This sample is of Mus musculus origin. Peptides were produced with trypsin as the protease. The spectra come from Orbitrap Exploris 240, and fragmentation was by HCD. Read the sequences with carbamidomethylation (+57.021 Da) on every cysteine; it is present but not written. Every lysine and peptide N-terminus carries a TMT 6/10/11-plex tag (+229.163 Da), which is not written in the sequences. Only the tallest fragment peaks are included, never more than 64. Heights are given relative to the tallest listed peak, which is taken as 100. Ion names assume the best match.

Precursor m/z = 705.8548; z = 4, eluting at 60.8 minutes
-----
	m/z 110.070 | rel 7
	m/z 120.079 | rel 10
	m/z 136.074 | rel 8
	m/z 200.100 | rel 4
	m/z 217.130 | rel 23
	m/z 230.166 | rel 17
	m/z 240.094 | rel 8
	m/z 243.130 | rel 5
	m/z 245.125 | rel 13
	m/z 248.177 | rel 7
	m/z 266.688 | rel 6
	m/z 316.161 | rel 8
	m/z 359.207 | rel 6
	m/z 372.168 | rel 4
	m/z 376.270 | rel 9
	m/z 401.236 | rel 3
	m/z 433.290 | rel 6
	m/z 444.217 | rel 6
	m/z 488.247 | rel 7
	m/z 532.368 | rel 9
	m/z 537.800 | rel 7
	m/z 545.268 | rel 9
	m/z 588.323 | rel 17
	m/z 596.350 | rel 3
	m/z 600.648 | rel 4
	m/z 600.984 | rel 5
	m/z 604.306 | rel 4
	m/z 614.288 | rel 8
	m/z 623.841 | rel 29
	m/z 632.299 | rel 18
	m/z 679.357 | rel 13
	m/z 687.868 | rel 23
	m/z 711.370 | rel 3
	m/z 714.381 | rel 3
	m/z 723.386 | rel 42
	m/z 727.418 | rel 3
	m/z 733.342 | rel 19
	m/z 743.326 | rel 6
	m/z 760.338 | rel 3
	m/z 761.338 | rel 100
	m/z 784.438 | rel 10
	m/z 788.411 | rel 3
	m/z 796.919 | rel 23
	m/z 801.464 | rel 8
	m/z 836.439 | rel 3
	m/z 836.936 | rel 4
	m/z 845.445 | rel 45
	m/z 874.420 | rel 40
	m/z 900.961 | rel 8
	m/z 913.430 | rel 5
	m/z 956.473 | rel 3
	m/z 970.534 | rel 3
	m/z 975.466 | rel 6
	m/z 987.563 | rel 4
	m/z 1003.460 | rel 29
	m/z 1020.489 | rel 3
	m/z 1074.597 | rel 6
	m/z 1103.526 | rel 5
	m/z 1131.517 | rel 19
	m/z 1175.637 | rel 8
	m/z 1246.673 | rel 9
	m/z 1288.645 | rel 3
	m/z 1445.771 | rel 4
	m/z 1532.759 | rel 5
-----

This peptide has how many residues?
Peptide length = 22 residues.

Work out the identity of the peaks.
[(376.270, "y1"), (532.368, "y2"), (266.688, "y2++"), (801.464, "y5"), (401.236, "y5++"), (987.563, "y7"), (1074.597, "y8"), (537.800, "y8++"), (1175.637, "y9"), (588.323, "y9++"), (1246.673, "y10"), (623.841, "y10++"), (687.868, "y11++"), (1445.771, "y12"), (723.386, "y12++"), (796.919, "y13++"), (845.445, "y14++"), (359.207, "b1"), (488.247, "b2"), (545.268, "b3"), (632.299, "b4"), (761.338, "b5"), (874.420, "b6"), (1003.460, "b7"), (1131.517, "b8"), (727.418, "y4-NH3"), (784.438, "y5-NH3"), (970.534, "y7-NH3"), (679.357, "y11-NH3++"), (714.381, "y12-H2O++"), (788.411, "y13-NH3++"), (836.439, "y14-H2O++"), (836.936, "y14-NH3++"), (900.961, "y15-NH3++"), (614.288, "b4-H2O"), (743.326, "b5-H2O"), (604.306, "a4"), (733.342, "a5"), (975.466, "a7"), (1103.526, "a8"), (200.100, "AQ internal"), (217.130, "PF-CO internal"), (243.130, "EL internal"), (245.125, "PF internal"), (316.161, "PFA internal"), (372.168, "ELE internal"), (444.217, "QPFA internal"), (120.079, "imm F"), (230.166, "whole tag")]

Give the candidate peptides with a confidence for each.
EEGSELEQPFAQATSSVGPDRK, very strong, 99%

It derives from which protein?
Scaffold attachment factor B1 (Safb, D3YXK2), residues 232 to 253; number of other genes with the same peptide: 2.